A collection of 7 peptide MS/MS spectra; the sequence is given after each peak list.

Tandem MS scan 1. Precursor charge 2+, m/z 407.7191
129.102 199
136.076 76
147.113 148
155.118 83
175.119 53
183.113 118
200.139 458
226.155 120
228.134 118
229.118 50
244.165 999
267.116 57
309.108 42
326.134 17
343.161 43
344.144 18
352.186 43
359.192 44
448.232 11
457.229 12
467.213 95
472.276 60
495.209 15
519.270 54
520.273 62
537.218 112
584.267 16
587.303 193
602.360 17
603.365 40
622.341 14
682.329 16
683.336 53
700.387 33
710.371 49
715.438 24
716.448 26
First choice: NLDIDPK (confidence 0.99)
Molecular formula: C35H59N9O13 | Error: +0.5 ppm | Stretches of unproven order: none
Matched peaks: 129.102 (y1-H2O), 147.113 (y1), 200.139 (a2), 226.155 (y2-H2O), 228.134 (b2), 229.118 (internal-LD), 244.165 (y2), 326.134 (b3-NH3), 343.161 (b3), 344.144 (internal-DID), 359.192 (y3), 457.229 (internal-LDID), 472.276 (y4), 587.303 (y5), 700.387 (y6)

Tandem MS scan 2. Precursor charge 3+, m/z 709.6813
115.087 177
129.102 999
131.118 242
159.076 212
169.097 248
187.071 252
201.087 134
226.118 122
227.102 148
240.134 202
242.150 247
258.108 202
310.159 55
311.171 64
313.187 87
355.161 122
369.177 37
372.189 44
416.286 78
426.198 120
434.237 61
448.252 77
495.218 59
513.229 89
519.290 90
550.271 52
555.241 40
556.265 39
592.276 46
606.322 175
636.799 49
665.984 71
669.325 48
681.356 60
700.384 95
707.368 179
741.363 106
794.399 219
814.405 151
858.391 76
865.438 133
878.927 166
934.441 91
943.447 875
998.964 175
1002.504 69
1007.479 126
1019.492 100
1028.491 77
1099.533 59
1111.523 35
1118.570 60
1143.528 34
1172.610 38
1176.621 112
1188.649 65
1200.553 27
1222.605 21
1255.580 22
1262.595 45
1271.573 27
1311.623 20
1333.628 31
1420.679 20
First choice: LQEESLRQDYASTSASVSR (confidence 0.99)
Molecular formula: C87H143N27O35 | Error: -0.9 ppm | Stretches of unproven order: S5-R7, S16-R19
Matched peaks: 242.150 (b2), 448.252 (y4), 519.290 (y5), 550.271 (b9++), 606.322 (y6), 707.368 (y7), 794.399 (y8), 814.405 (y15++), 865.438 (y9), 878.927 (y16++), 934.441 (y17-H2O++), 943.447 (y17++), 998.964 (y18-NH3++), 1007.479 (y18++), 1028.491 (y10), 1099.533 (b9), 1143.528 (y11), 1262.595 (b10), 1271.573 (y12), 1333.628 (b11), 1420.679 (b12)

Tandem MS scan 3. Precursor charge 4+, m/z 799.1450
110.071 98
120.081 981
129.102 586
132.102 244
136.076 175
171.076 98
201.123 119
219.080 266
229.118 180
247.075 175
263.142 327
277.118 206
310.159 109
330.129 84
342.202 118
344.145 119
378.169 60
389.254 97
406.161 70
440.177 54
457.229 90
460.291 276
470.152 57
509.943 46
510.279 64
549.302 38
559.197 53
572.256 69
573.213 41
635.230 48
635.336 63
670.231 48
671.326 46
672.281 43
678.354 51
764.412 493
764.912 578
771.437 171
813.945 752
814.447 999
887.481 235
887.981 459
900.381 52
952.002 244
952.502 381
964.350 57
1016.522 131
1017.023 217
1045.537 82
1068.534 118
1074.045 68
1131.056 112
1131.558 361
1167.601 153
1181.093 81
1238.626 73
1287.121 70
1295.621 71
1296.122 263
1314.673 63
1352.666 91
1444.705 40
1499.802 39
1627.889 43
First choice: KFLAPKDKPSGDTAAVFEEGGDVDDLLDMI (confidence 0.90)
Molecular formula: C141H221N33O49S | Error: -0.9 ppm | Stretches of unproven order: K1-L3, P5-A15, G20-D22, V23-D25
Matched peaks: 120.081 (imm F), 132.102 (y1), 263.142 (y2), 330.129 (internal-DVD), 342.202 (internal-DLL), 344.145 (internal-DDL), 378.169 (y3), 389.254 (b3), 406.161 (internal-FEE), 457.229 (internal-DDLL), 460.291 (b4), 509.943 (b15+++), 510.279 (b15+++ 13C), 764.412 (b15++), 764.912 (b15++ 13C), 813.945 (b16++), 814.447 (b16++ 13C), 887.481 (b17++), 887.981 (b17++ 13C), 952.002 (b18++), 952.502 (b18++ 13C), 1016.522 (b19++), 1017.023 (b19++ 13C), 1131.056 (b22++), 1295.621 (b25++)

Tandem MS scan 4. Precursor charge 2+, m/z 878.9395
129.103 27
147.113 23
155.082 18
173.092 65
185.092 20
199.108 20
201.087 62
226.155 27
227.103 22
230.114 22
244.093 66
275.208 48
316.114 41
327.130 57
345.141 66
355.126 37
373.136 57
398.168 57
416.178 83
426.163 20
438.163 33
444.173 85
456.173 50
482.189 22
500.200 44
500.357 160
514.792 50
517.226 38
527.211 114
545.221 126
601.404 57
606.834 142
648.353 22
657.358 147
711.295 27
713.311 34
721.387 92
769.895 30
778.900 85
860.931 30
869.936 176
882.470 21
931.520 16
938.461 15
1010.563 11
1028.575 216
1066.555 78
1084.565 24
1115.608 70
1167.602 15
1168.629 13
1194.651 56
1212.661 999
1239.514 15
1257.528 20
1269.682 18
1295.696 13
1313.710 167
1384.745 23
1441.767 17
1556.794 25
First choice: AEDGATPSPSNETPKKK (confidence 0.99)
Molecular formula: C73H121N21O29 | Error: +0.3 ppm | Stretches of unproven order: A1-E2, S10-E12, P14-K15
Matched peaks: 129.103 (y1-H2O), 147.113 (y1), 173.092 (a2), 185.092 (internal-PS), 199.108 (internal-TP), 201.087 (b2), 226.155 (internal-PK), 230.114 (internal-GAT), 244.093 (internal-NE), 275.208 (y2), 316.114 (b3), 345.141 (a4), 355.126 (b4-H2O), 373.136 (b4), 416.178 (a5), 426.163 (b5-H2O), 444.173 (b5), 500.357 (y4), 514.792 (y9++), 517.226 (a6), 527.211 (b6-H2O), 545.221 (b6), 601.404 (y5), 606.834 (y11++), 648.353 (y12-H2O++), 657.358 (y12++), 711.295 (b8-H2O), 721.387 (y14++), 769.895 (y15-H2O++), 778.900 (y15++), 869.936 (precursor-H2O++), 931.520 (y8), 1010.563 (y9-H2O), 1028.575 (y9), 1115.608 (y10), 1194.651 (y11-H2O), 1212.661 (y11), 1239.514 (b13-H2O), 1257.528 (b13), 1295.696 (y12-H2O), 1313.710 (y12), 1384.745 (y13), 1441.767 (y14), 1556.794 (y15)

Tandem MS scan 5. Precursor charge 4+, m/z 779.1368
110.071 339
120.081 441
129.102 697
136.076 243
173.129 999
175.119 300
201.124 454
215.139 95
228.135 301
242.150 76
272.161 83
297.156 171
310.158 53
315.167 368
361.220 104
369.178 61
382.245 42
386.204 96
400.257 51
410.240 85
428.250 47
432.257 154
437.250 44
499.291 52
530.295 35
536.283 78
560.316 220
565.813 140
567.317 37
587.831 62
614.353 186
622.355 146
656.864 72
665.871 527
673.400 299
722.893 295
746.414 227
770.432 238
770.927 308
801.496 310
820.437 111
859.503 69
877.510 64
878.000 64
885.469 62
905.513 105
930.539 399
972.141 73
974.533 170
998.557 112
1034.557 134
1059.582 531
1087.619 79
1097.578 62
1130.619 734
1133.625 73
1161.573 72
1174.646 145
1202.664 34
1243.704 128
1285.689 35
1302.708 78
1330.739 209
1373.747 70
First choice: SLASFC(+57.02)FSHISSSESIAQSIDISQDKLR (confidence 0.90)
Molecular formula: C133H213N37O47S | Error: +1.5 ppm | Stretches of unproven order: S1-L2, S4-I16, S23-L27
Matched peaks: 110.071 (imm H), 120.081 (imm F), 173.129 (a2), 175.119 (y1), 201.124 (b2), 272.161 (b3), 587.831 (y10++), 746.414 (y6), 859.503 (y7), 974.533 (y8), 1087.619 (y9), 1174.646 (y10), 1285.689 (y11-NH3), 1302.708 (y11), 1373.747 (y12)

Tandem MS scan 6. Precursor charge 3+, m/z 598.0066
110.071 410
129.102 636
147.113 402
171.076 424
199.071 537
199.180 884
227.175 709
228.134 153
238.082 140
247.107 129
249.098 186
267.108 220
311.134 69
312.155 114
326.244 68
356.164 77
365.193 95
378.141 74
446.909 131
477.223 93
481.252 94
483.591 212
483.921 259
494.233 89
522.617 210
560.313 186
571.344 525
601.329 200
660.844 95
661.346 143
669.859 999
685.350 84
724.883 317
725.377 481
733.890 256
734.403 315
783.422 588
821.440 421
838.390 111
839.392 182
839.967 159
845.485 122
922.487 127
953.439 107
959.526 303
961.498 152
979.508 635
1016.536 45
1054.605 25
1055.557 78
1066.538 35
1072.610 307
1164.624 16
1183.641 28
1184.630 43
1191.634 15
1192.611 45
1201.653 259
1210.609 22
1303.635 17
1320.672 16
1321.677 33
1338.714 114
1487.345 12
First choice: LLVQHEINTLRAQEK (confidence 0.99)
Molecular formula: C78H134N24O24 | Error: -1.3 ppm | Stretches of unproven order: T9-E14
Matched peaks: 110.071 (imm H), 129.102 (y1-H2O), 147.113 (y1), 199.180 (a2), 227.175 (b2), 228.134 (internal-VQ), 249.098 (internal-HE-H2O), 267.108 (internal-HE), 326.244 (b3), 365.193 (internal-VQH), 494.233 (internal-VQHE), 522.617 (y13+++), 560.313 (y14+++), 601.329 (y10++), 661.346 (y11-NH3++), 669.859 (y11++), 724.883 (y12-H2O++), 725.377 (y12-NH3++), 733.890 (y12++), 783.422 (y13++), 839.967 (y14++), 845.485 (y7), 959.526 (y8), 1054.605 (y9-H2O), 1072.610 (y9), 1183.641 (y10-H2O), 1184.630 (y10-NH3), 1201.653 (y10), 1321.677 (y11-NH3), 1338.714 (y11)

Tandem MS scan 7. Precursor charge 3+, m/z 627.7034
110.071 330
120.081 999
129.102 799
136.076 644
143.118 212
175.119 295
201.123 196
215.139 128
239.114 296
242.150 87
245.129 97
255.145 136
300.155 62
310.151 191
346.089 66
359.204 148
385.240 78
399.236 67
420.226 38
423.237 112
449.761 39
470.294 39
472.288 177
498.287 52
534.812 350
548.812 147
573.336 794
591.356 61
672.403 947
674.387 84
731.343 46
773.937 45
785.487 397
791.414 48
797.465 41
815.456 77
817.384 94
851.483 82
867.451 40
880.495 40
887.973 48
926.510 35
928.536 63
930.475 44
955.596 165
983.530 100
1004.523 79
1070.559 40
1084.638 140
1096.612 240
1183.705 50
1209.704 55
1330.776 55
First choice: THAIKFVEGLIVTLSPR (confidence 0.99)
Molecular formula: C87H145N23O23 | Error: +0.0 ppm | Stretches of unproven order: T1-H2, S15-P16
Matched peaks: 110.071 (imm H), 120.081 (imm F), 175.119 (y1), 201.123 (internal-VT), 215.139 (internal-TL), 239.114 (b2), 255.145 (y2-NH3), 300.155 (internal-EGL), 310.151 (b3), 359.204 (y3), 399.236 (b7++), 423.237 (b4), 472.288 (y4), 548.812 (b10++), 573.336 (y5), 672.403 (y6), 785.487 (y7), 797.465 (b7), 926.510 (b8), 955.596 (y9), 983.530 (b9), 1084.638 (y10), 1096.612 (b10), 1183.705 (y11), 1209.704 (b11), 1330.776 (y12)

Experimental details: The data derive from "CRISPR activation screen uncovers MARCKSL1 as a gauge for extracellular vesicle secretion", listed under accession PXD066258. Sample origin: Homo sapiens. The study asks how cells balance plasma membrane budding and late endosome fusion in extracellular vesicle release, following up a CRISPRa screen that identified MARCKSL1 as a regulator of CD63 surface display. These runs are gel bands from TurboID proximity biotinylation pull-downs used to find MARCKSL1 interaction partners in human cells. TurboID streptavidin pull-down gel bands; reduction, alkylation, in-gel trypsin digestion. The peptides come from proteins digested with trypsin. Note that fragmentation was by HCD.